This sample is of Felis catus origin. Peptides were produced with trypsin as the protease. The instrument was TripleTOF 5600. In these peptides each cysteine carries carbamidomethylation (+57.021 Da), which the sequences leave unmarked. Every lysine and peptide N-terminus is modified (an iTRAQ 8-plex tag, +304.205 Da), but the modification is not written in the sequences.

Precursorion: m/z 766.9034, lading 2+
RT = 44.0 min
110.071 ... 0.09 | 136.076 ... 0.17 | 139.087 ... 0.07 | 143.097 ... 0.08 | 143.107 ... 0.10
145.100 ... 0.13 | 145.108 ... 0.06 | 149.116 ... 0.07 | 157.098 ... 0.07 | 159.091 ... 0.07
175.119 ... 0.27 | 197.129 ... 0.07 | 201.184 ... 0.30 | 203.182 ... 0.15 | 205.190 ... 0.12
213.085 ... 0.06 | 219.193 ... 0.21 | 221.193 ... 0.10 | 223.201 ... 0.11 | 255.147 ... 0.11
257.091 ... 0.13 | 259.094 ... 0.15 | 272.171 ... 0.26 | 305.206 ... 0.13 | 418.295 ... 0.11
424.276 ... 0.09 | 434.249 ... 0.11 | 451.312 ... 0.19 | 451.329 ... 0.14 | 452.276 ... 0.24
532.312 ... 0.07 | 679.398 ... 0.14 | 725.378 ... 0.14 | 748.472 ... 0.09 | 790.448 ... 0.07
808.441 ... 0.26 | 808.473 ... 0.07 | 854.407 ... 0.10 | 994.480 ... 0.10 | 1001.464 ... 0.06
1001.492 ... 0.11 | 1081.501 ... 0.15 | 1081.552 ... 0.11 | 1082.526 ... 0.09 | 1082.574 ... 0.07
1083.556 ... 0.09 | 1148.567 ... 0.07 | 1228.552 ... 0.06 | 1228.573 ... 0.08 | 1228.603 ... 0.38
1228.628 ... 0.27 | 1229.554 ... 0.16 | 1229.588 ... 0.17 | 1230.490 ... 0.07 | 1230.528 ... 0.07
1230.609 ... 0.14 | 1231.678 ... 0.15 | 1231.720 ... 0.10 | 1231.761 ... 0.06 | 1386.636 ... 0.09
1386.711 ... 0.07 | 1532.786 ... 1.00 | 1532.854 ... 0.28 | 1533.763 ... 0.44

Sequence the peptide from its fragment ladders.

Precursor record: m/z 766.9034 | charge 2+ | neutral mass 1531.792 Da.

y ladder, read from the C-terminal end, beginning with water plus a proton (19.018):
y1 175.119: +156.101 = R
y2 272.171: +97.052 = P
y 679.398: +407.227 = a gap (residues unknown)
y 808.441: +129.043 = E
y 1081.552: +273.111 = a gap, perhaps C(+57.02) + L/I, or S + W
Beyond the last y ion, up to the whole peptide (MH+): 451.25 = F with the terminal +304.21

From a start of one proton (1.007), the b ions read from the N-terminal end:
b1 452.276: +451.269 = F with the terminal +304.21
b 725.378: +273.102 = a gap, perhaps C(+57.02) + L/I, or S + W
b 854.407: +129.029 = E
b 1001.492: +147.085 = F
b 1148.567: +147.075 = F
From the last b ion to the whole peptide (MH+ - H2O): 366.22 = a gap (residues unknown)

Between the cleavages of b 1148.567 and y 272.171, by the precursor mass: 113.07 = L/I

From these steps alone: F[gap 273.102]EFFLPR. L = Leu or Ile.

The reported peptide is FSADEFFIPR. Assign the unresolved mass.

SAD accounts for the 273.102 gap (calc. 273.096).
Peptide mass: 1531.798 Da (calculated).

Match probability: 99%
Fragment annotation: 175.119: y1+, 272.171: y2+, 679.398: y5+, 808.441: y6+, 994.480: y8+, 1081.552: y9+, 452.276: b1+, 725.378: b4+, 854.407: b5+, 1001.492: b6+, 1148.567: b7+, 255.147: y2-NH3+